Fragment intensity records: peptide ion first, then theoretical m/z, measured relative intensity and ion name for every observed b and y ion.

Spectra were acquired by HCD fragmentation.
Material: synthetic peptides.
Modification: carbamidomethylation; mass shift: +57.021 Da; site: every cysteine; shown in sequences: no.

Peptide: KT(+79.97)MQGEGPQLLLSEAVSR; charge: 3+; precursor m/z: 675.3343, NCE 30
[175.119,0.08] [y1]
[262.151,0.06] [y2]
[324.669,0.03] [y6^2]
[361.219,0.08] [y3]
[432.257,0.16] [y4]
[455.180,0.04] [b8^2]
[519.210,0.15] [b9^2]
[561.299,0.25] [y5]
[575.752,0.27] [b10^2]
[632.294,0.08] [b11^2]
[648.331,0.96] [y6]
[688.836,0.06] [b12^2]
[755.279,0.08] [b6]
[761.415,1.00] [y7]
[812.301,0.07] [b7]
[874.499,0.40] [y8]
[987.583,0.09] [y9]
[1037.412,0.17] [b9]
[1150.496,0.09] [b10]
[1263.580,0.05] [b11]

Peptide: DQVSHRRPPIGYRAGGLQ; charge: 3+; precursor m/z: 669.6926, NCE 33
[147.076,1.00] [y1]
[244.093,0.57] [b2]
[260.160,0.07] [y2]
[440.231,0.36] [b7^2]
[516.285,0.11] [y10^2]
[564.812,0.21] [y11^2]
[642.862,0.14] [y12^2]
[723.353,0.07] [b6]
[764.405,0.07] [y7]
[821.426,0.36] [y8]
[879.454,0.11] [b7]
[1031.563,0.07] [y10]
[1128.616,0.25] [y11]

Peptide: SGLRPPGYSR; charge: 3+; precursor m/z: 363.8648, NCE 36
[145.061,0.17] [b2]
[175.119,0.41] [y1]
[207.627,0.05] [b4^2]
[256.153,0.07] [b5^2]
[258.145,0.01] [b3]
[262.151,0.16] [y2]
[290.148,0.20] [y5^2]
[338.674,0.32] [y6^2]
[414.246,0.24] [b4]
[416.725,0.25] [y7^2]
[425.214,0.13] [y3]
[473.267,0.23] [y8^2]
[482.236,0.36] [y4]
[501.778,0.46] [y9^2]
[511.299,0.01] [b5]
[579.289,0.64] [y5]
[665.373,0.05] [b7]
[676.341,1.00] [y6]
[828.436,0.02] [b8]